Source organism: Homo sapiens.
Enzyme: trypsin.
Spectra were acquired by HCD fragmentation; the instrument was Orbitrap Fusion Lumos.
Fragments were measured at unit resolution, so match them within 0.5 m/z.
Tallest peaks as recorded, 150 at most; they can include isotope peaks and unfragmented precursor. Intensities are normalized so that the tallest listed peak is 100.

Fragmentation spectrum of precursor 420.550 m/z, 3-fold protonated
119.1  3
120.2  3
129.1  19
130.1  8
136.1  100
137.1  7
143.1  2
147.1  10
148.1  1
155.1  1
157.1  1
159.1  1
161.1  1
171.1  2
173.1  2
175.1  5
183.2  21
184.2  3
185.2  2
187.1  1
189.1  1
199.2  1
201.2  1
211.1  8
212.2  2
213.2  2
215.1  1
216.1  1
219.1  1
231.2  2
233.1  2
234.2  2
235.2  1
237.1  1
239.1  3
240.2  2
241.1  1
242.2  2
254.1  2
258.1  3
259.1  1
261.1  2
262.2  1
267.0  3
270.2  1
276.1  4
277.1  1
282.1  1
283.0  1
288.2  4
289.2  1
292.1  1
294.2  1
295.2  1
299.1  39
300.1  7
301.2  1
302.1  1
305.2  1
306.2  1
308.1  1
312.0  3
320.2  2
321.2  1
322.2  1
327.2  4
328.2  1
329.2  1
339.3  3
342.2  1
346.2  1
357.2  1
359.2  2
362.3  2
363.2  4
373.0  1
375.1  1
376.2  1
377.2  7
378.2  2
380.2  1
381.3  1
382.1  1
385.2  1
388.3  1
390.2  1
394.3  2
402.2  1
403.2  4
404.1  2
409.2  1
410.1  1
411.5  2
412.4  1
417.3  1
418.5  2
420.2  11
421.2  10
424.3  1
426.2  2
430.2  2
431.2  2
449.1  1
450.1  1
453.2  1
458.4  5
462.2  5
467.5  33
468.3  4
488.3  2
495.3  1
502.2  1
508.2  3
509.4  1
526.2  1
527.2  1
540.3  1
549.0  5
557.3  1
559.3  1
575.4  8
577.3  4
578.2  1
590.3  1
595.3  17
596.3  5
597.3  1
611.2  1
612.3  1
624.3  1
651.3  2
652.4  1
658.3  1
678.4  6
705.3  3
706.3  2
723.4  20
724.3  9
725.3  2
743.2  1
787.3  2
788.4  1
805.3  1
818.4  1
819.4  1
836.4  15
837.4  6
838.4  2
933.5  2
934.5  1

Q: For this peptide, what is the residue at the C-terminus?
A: K (lysine).

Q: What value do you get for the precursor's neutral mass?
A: In daltons, 1258.628, from (m/z − 1.00728) × 3.

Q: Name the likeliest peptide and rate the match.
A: YYPLKSMTEK
Confidence: 99%

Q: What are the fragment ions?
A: imm. Y (136.1), a2 (299.1), y8++ (467.5), y6 (723.4), y1-H2O (129.1), y5 (595.3), y7 (836.4), y1 (147.1), y6 iso1 (724.3), y3 (377.2), y7 iso1 (837.4), y5 iso1 (596.3), y2 (276.1), b2 (327.2), y5-H2O (577.3), y4 (508.2), y2-H2O (258.1), y6-H2O (705.3), y3 iso1 (378.2), y6++ (362.3), y6-H2O iso1 (706.3), y4 iso1 (509.4), y5-H2O iso1 (578.2)

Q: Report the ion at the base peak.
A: m/z 136.1 is imm. Y: the immonium ion of tyrosine.